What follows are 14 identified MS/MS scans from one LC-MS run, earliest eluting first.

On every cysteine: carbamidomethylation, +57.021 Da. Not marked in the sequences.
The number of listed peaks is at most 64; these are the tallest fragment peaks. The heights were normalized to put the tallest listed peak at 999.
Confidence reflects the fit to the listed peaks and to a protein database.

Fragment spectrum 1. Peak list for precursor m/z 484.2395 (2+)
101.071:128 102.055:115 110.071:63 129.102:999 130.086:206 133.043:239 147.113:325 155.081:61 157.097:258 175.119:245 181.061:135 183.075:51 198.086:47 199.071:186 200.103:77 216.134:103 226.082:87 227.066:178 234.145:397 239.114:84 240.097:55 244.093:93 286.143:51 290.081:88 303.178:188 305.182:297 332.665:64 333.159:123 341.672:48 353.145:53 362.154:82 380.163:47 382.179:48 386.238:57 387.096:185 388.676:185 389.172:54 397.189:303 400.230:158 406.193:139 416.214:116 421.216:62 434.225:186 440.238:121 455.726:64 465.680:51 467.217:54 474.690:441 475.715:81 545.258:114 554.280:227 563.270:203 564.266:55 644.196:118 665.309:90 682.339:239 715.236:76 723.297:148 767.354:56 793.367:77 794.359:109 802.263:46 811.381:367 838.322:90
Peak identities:
y1 175.119
y2 303.178
y3 440.238
y4 554.280
y5 682.339
y5++ 341.672
y6 811.381
y6++ 406.193
y7++ 455.726
b2 157.097
b3 286.143
b6 665.309
b6++ 333.159
b7 793.367
b7++ 397.189
y6-NH3 794.359
b7-NH3++ 388.676
a2 129.102
imm. Q 101.071
imm. E 102.055
imm. H 110.071
Best hit: GVEQNHQR, 99%
Probable co-eluting peptide: QDCEEASK, charge 2, m/z 483.69; its peaks: y1 147.113, y2 234.145, b2 244.093, y3 305.182, y4 434.225, y5 563.270, y6 723.297, y7 838.322

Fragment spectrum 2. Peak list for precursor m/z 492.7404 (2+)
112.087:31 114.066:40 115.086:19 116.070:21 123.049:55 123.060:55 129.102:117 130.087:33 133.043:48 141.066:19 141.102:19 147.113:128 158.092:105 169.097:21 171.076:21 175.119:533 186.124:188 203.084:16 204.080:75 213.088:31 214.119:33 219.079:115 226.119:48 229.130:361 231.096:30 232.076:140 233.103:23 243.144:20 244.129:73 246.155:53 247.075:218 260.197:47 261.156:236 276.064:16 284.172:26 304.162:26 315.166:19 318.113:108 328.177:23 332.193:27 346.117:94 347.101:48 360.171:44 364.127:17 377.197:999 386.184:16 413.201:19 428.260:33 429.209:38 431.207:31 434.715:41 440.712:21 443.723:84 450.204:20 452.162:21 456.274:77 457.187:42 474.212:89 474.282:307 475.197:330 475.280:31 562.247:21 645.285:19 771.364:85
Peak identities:
y1 147.113
y2 284.172
y6 771.364
y6++ 386.184
b2 214.119
b3 315.166
y1-H2O 129.102
y1-NH3 130.087
a2 186.124
Best hit: NVTEQEHK, 90%

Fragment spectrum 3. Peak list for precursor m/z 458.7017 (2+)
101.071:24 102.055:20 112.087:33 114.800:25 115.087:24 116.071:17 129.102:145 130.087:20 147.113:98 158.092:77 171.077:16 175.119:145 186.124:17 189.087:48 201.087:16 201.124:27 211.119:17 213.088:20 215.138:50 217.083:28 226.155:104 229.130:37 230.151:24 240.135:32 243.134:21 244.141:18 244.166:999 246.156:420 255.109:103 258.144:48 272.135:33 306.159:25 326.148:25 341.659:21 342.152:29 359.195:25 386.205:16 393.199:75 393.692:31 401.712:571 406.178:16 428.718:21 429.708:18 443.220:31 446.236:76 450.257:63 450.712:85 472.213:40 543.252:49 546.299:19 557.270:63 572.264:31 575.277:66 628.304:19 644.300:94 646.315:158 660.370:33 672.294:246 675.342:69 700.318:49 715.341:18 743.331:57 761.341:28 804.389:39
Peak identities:
y1 175.119
y2 306.159
y3 443.220
y4 572.264
y5 700.318
b2 217.083
y1-NH3 158.092
y5-H2O++ 341.659
y5-NH3++ 342.152
y6-H2O++ 406.178
a2 189.087
imm. Q 101.071
imm. E 102.055
imm. R-NH3 112.087
Best hit: SEQEHMR, 90%

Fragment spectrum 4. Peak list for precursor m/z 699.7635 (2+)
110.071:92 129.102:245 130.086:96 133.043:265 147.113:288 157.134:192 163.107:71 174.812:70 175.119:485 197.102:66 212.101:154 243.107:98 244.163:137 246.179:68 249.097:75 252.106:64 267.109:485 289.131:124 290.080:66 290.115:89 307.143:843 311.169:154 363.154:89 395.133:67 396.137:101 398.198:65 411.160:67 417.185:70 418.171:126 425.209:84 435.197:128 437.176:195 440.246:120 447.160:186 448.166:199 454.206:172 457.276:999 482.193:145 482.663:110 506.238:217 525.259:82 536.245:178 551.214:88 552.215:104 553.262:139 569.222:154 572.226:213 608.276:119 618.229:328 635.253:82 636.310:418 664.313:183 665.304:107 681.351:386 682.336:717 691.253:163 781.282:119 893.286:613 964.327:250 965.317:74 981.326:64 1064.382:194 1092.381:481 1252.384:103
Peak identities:
y1 147.113
y2 307.143
y3 435.197
y4 506.238
b5 618.229
b7 893.286
b8 964.327
b8++ 482.663
b9 1092.381
y1-H2O 129.102
y1-NH3 130.086
y2-H2O 289.131
y2-NH3 290.115
y3-NH3 418.171
b2-NH3 197.102
a9 1064.382
precursor-NH3++ 691.253
imm. C(cam) 133.043
Best hit: GRECDCDAQCK, 99%

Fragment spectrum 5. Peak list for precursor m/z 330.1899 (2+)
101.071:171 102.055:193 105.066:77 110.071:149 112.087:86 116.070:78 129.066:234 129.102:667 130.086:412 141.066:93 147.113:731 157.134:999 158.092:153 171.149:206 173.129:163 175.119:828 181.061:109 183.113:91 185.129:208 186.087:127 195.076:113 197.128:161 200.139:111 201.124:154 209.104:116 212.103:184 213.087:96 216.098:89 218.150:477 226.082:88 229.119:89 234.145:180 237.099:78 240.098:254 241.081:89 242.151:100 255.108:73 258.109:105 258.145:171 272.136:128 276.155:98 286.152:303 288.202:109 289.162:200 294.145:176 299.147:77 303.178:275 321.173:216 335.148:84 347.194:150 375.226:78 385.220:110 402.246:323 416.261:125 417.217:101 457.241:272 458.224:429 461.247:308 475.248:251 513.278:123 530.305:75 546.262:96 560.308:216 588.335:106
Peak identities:
y1 147.113
y2 276.155
y3 347.194
y5 475.248
y6 588.335
b2 185.129
b3 242.151
y1-H2O 129.102
y1-NH3 130.086
y2-H2O 258.145
y5-H2O 457.241
y5-NH3 458.224
a2 157.134
imm. E 102.055
Best hit: ALGAAEK, 98%

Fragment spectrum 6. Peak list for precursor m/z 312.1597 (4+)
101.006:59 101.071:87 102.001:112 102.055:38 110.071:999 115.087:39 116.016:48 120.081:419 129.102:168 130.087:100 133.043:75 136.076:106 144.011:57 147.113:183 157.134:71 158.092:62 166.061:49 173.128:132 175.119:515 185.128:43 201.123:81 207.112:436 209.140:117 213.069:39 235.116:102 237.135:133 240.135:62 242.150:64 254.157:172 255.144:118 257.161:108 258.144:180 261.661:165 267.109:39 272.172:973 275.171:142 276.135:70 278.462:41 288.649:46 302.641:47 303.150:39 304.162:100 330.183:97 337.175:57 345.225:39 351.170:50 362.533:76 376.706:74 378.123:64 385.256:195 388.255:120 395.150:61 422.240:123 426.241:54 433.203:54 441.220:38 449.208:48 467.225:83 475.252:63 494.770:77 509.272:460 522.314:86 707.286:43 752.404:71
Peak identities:
y1 175.119
y2 272.172
y3 385.256
y4 522.314
y4++ 261.661
y6 752.404
y6++ 376.706
y7++ 426.241
y8++ 494.770
y8+++ 330.183
y9+++ 362.533
b3 395.150
y1-NH3 158.092
y2-NH3 255.144
a1 133.043
internal VT-CO 173.128
internal VT 201.123
internal HV-CO 209.140
internal HV 237.135
internal EH 267.109
internal HVTE 467.225
imm. E 102.055
imm. H 110.071
Best hit: CPHVTEHIPR, 99%

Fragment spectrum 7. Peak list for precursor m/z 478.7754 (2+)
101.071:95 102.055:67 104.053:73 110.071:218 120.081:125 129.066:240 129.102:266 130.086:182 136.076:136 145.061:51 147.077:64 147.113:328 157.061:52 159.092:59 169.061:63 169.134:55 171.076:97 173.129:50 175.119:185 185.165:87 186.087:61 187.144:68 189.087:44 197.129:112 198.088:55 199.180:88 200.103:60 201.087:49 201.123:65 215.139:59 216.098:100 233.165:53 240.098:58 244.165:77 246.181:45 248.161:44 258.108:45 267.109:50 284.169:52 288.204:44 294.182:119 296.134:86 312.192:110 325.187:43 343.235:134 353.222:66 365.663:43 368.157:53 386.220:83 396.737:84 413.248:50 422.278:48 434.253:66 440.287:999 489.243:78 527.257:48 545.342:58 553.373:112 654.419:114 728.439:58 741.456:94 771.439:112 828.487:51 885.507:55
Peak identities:
y1 147.113
y2 246.181
y3 343.235
y4 440.287
y5 553.373
y6 654.419
y7 741.456
y8 828.487
y9 885.507
b2 129.066
b3 216.098
y1-H2O 129.102
y1-NH3 130.086
y4-H2O 422.278
y9-H2O++ 434.253
b3-H2O 198.088
a2 101.071
internal GS 145.061
internal PV-CO 169.134
internal ST-H2O 171.076
internal TL-CO 187.144
internal ST 189.087
internal PV 197.129
internal TL 215.139
internal PPV 294.182
internal TLP 312.192
Best hit: AGSSTLPPVK, 99%

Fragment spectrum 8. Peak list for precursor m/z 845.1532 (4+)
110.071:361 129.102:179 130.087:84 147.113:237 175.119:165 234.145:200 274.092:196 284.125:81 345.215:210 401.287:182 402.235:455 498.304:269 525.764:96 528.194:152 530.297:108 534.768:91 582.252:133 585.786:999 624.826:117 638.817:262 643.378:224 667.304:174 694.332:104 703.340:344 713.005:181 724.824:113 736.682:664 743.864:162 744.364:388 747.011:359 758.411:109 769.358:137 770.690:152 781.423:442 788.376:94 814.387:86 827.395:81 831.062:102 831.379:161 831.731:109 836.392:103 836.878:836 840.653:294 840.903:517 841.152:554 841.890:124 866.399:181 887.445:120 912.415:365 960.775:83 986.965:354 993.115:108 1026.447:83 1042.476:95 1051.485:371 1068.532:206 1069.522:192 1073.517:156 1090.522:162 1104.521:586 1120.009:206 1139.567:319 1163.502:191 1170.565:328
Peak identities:
y1 147.113
y3 345.215
y4 402.235
y5 530.297
y6 643.378
y7 758.411
y8 887.445
y10 1073.517
y11 1170.565
y11++ 585.786
y20++ 986.965
y21++ 1051.485
y22++ 1120.009
y22+++ 747.011
y23+++ 770.690
y26+++ 866.399
y29+++ 960.775
b4 498.304
b7 781.423
b10 1068.532
b10++ 534.768
b11 1139.567
b12++ 638.817
b13++ 703.340
b21+++ 713.005
b22++ 1104.521
b22+++ 736.682
b25+++ 831.062
b27+++ 912.415
y1-H2O 129.102
y1-NH3 130.087
y16-H2O++ 769.358
y21-H2O++ 1042.476
b10-H2O++ 525.764
b13-H2O++ 694.332
precursor-H2O++++ 840.653
precursor-NH3++++ 840.903
internal DPA 284.125
internal PGEED 528.194
imm. H 110.071
precursor-NH3++++ iso1 841.152
Best hit: LLRDPADASEAHESSSRGEAGAPGEEDIQGPTK, 99%

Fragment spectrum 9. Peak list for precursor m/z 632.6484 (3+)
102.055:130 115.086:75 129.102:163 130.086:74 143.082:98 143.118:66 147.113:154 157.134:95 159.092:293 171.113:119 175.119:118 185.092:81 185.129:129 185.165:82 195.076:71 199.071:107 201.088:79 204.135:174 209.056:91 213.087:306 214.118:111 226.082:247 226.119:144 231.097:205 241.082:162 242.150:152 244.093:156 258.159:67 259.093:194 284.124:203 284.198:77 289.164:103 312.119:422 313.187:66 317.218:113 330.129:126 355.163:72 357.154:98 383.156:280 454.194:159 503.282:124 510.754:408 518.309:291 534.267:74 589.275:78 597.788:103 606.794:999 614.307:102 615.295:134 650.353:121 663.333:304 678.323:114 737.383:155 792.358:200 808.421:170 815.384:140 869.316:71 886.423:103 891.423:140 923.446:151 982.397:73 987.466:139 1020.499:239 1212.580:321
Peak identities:
y1 175.119
y6 678.323
y7 815.384
y8 886.423
y9 987.466
y11 1212.580
y11++ 606.794
y12++ 663.333
b2 259.093
b3 330.129
y11-H2O++ 597.788
b2-H2O 241.082
b3-H2O 312.119
b4-H2O 383.156
b5-H2O 454.194
a1 102.055
a2 231.097
internal AAA 214.118
internal AAV 242.150
internal AVL 284.198
internal AAAV 313.187
Best hit: EEAAAVLPQTAHSTSPMR, 99%

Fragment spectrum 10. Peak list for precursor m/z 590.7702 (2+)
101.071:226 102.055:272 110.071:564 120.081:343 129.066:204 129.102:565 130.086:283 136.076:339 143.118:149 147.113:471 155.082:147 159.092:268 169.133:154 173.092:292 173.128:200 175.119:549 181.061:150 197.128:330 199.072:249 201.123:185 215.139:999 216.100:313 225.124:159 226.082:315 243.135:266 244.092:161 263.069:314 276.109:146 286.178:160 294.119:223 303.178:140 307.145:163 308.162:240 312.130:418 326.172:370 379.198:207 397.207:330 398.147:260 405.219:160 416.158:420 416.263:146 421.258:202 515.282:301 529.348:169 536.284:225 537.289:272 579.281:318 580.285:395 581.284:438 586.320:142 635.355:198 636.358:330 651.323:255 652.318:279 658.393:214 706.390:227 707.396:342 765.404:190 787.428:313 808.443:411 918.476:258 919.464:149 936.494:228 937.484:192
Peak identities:
y1 175.119
y2 303.178
y3 416.263
y4 529.348
y5 658.393
y6 787.428
y7 918.476
b2 263.069
b2-CH4SO 199.072
imm. Q 101.071
imm. E 102.055
Best hit: M(ox)DMEEIIQR, 90%

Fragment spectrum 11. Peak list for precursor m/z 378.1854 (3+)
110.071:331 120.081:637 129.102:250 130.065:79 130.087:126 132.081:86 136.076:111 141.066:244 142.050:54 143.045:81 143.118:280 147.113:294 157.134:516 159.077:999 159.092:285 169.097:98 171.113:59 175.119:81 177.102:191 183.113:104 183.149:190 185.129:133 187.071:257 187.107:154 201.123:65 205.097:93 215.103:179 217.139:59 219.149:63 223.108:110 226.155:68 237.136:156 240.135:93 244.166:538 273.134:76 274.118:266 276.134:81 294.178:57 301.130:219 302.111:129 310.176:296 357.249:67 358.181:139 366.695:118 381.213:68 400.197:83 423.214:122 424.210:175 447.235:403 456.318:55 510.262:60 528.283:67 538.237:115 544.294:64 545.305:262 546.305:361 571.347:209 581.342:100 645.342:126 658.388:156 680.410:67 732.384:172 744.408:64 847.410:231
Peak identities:
y1 147.113
y2 310.176
y3 447.235
y4 546.305
y5 732.384
y5++ 366.695
y6 847.410
y6++ 424.210
b2 187.071
y1-H2O 129.102
y1-NH3 130.087
y5-NH3++ 358.181
a2 159.077
internal VHY 400.197
internal WVH 423.214
internal DWVH 538.237
imm. H 110.071
imm. Y 136.076
imm. W 159.092
Best hit: DAVDWVHYK, 99%

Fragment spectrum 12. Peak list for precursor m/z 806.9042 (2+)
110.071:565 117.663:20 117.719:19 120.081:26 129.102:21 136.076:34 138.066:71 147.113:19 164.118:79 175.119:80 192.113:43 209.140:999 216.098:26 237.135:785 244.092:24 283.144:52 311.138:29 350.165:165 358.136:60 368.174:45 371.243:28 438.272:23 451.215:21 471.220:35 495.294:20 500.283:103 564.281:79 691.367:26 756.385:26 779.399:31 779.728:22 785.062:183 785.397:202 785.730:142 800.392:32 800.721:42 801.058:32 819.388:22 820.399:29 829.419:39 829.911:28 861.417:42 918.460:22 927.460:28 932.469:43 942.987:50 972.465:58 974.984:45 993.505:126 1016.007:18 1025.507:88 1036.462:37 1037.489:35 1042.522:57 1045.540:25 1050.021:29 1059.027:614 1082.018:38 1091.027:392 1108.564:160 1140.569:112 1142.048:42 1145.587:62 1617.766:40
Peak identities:
y1 147.113
y6 819.388
y7 932.469
y8 1045.540
b2 311.138
y1-H2O 129.102
a2 283.144
imm. F 120.081
imm. Y 136.076
Best hit: YFEQLLEEEREK, 90%

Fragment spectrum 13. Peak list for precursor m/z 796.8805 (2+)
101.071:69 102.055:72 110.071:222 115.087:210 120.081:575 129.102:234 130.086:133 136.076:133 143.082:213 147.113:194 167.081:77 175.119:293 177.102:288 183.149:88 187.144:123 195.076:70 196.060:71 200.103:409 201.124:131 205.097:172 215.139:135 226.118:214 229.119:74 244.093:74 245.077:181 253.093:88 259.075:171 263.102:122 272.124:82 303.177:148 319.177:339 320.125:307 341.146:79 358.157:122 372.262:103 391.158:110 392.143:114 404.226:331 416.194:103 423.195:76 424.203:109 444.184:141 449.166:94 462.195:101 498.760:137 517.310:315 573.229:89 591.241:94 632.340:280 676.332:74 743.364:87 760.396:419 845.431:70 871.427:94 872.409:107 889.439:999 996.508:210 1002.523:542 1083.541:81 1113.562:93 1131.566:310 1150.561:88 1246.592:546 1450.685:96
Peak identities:
y1 175.119
y2 303.177
y3 404.226
y4 517.310
y5 632.340
y6 760.396
y7 889.439
y8 1002.523
y9 1131.566
y10 1246.592
y12 1450.685
b2 143.082
b3 200.103
b5 462.195
b6 591.241
y6-NH3 743.364
y7-H2O 871.427
y7-NH3 872.409
y9-H2O 1113.562
b5-H2O 444.184
b6-H2O 573.229
a2 115.087
internal GF-CO 177.102
internal LT-CO 187.144
internal DL-CO 201.124
internal GF 205.097
internal LT 215.139
internal DL 229.119
internal QD 244.093
internal DE 245.077
internal FD 263.102
internal GFD 320.125
internal AGFD 391.158
internal FDE 392.143
internal GFDE 449.166
imm. Q 101.071
imm. E 102.055
imm. F 120.081
Best hit: AAGFDEIEQDLTQR, 99%

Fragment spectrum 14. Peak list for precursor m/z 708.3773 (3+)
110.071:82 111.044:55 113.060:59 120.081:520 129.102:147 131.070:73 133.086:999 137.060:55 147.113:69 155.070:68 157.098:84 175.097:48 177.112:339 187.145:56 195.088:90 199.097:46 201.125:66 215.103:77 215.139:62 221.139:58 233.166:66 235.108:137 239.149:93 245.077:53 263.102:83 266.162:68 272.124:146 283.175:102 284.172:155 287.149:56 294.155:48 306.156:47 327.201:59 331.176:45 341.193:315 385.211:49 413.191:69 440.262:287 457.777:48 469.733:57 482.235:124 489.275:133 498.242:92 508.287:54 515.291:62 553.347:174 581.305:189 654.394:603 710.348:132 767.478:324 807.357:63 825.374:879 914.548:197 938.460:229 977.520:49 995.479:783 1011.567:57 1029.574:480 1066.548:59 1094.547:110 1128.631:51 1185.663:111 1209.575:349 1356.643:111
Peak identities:
y1 147.113
y2 284.172
y3 341.193
y4 440.262
y5 553.347
y6 654.394
y7 767.478
y8 914.548
y8++ 457.777
y9 1029.574
y9++ 515.291
y11 1185.663
b4 482.235
b5 581.305
b6 710.348
b7 825.374
b7++ 413.191
b8 938.460
b8++ 469.733
b9 995.479
b9++ 498.242
b10 1094.547
b11 1209.575
b12 1356.643
y1-H2O 129.102
y2-H2O 266.162
y9-H2O 1011.567
b7-H2O 807.357
a10 1066.548
internal GV 157.098
internal LT-CO 187.145
internal GH 195.088
internal VD 215.103
internal LT 215.139
internal DF-CO 235.108
internal ED 245.077
internal DF 263.102
internal GVD 272.124
internal VGH 294.155
internal DLGV 385.211
imm. H 110.071
imm. F 120.081
Best hit: (pyro)-QRVDVEDLGVDFLTIVGHK, 99%

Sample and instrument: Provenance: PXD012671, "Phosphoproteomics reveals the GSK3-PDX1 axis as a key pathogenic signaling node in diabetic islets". The study's record names Homo sapiens and Mus musculus. Conditions of this sample: material: pancreatic islets. The sample was digested using trypsin. Recorded with HCD fragmentation (instrument: Q Exactive).